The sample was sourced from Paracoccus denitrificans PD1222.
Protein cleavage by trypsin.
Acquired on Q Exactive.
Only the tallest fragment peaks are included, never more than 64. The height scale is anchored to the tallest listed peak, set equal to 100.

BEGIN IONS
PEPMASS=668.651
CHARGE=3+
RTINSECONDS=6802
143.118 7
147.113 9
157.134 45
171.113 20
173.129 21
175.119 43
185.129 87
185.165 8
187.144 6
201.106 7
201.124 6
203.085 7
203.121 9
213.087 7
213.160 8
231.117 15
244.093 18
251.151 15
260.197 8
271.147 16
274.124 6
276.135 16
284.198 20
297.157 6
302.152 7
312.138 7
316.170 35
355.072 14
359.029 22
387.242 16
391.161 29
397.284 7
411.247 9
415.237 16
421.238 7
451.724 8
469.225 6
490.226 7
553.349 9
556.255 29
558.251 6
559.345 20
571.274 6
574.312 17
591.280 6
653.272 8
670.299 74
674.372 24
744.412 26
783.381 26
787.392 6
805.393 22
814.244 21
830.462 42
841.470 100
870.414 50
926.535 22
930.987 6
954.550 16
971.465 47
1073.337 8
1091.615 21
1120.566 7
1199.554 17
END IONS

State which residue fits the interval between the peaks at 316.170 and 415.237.
The peaks are 99.067 apart, matching valine (V) with residue mass 99.068.

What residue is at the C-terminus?
Residue: arginine (R).

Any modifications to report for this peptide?
No.

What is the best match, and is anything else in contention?
IAMVFQDPMTSLNSYMR
Reliability: confident

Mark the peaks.
185.129 -> b2; 670.299 -> y5; 870.414 -> y7; 971.465 -> y8; 157.134 -> a2; 175.119 -> y1; 316.170 -> b3; 556.255 -> y4; 391.161 -> FQD internal; 783.381 -> y6; 805.393 -> b7; 173.129 -> SL-CO internal; 244.093 -> QD internal; 1199.554 -> y10; 276.135 -> FQ internal; 415.237 -> b4; 387.242 -> a4; 231.117 -> MV internal; 203.121 -> MV-CO internal; 653.272 -> y5-NH3; 213.087 -> DP internal; 203.085 -> AM internal; 302.152 -> AMV internal; 469.225 -> y3; 201.124 -> SL internal; 591.280 -> y10-H2O²⁺
Probably mixed in: LAVLVNEFGTMGVDGEILK [z=3] - 147.113 -> y1; 260.197 -> y2; 284.198 -> b3; 397.284 -> b4; 559.345 -> y5; 674.372 -> y6; 830.462 -> y8